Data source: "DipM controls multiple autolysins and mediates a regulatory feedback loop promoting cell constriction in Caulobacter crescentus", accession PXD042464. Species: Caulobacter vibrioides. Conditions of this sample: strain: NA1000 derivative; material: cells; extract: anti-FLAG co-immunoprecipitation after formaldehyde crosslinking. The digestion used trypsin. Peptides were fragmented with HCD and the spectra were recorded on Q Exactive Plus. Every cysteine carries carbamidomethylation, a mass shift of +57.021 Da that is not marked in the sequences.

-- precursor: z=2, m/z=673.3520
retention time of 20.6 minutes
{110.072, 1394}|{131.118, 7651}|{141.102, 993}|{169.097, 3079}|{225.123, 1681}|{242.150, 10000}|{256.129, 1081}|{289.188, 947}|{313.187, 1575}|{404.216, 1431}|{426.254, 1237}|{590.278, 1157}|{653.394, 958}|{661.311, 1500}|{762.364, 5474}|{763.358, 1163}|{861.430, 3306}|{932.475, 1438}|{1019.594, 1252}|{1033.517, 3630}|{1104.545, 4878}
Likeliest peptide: LQATAVTAADDAAK (very strong, 99%)
Mods: none; Theoretical neutral mass: 1344.6885 Da; Precursor error: +0.7 ppm; Cleavages seen: 9 of 13; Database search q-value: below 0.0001; Organism: Caulobacter vibrioides; Neutral mass: 1344.689 Da
What each peak is:
{110.072, 1394} <?>|{131.118, 7651} <?>|{141.102, 993} <?>|{169.097, 3079} <?>|{225.123, 1681} <b2-17>|{242.150, 10000} <b2>|{256.129, 1081} <?>|{289.188, 947} <y3>|{313.187, 1575} <b3>|{404.216, 1431} <y4>|{426.254, 1237} <?>|{590.278, 1157} <y6>|{653.394, 958} <?>|{661.311, 1500} <y7>|{762.364, 5474} <y8>|{763.358, 1163} <?>|{861.430, 3306} <y9>|{932.475, 1438} <y10>|{1019.594, 1252} <?>|{1033.517, 3630} <y11>|{1104.545, 4878} <y12>